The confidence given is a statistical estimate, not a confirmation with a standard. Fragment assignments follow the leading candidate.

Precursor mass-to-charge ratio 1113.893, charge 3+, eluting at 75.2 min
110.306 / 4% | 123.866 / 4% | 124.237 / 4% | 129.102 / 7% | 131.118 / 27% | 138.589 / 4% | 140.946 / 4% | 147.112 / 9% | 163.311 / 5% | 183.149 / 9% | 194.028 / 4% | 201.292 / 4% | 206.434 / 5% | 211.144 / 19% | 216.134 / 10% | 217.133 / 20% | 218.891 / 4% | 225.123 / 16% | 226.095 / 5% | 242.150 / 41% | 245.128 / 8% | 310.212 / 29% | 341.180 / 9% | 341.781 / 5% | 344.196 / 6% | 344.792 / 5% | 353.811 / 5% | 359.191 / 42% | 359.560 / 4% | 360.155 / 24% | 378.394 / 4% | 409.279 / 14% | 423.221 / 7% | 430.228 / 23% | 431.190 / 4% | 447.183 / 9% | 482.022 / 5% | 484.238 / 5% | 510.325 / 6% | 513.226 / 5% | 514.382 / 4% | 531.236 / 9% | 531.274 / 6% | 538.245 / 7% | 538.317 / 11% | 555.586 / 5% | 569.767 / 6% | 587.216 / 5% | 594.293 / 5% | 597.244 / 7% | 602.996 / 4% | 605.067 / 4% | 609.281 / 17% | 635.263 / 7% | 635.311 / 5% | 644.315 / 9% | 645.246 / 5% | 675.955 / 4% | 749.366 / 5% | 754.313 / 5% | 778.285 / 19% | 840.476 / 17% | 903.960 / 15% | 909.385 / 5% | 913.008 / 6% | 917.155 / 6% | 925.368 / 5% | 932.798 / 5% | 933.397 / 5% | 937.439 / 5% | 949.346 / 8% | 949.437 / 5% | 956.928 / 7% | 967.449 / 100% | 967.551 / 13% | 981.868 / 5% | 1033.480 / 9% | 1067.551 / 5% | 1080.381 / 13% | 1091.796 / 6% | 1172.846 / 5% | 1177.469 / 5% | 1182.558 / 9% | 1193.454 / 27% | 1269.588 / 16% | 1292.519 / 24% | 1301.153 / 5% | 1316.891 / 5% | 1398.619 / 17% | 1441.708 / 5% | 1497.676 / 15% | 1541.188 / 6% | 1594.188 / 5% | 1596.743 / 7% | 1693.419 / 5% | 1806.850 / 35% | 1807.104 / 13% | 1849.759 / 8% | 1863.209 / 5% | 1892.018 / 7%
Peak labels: y1 +K 147.112, y3 +PD 359.191, y4 +A 430.228, y6 +VD 644.315, y9 +PPE 967.449, y9 2+ 484.238, y12 2+ +SSK 635.311, y14 2+ +VE 749.366, y17 2+ +PLV 903.960, y20 2+ +N(deam)LV 1067.551, b2 +LQ 242.150, y1-H2O 129.102, y3-H2O 341.180, y9-H2O 949.437, b2-NH3 225.123
Possible sequences:
1) LQPFNSSEDSTN(deam)LVPLVVESSKPPEVDAPDK - 50%
2) LQPFNSSEDSTNLVPLVVESSKPPEVDAPDK as its M+1 isotope - 20%
3) LQPFN(deam)SSEDSTNLVPLVVESSKPPEVDAPDK - 15%
Protein match: Soluble lamin-associated protein of 75 kDa (FAM169A, Q9Y6X4); Protein positions: 458-488; Protein's organism: Homo sapiens

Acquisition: Sample origin: Homo sapiens. The peptides come from proteins digested with trypsin. The fragmentation method was HCD.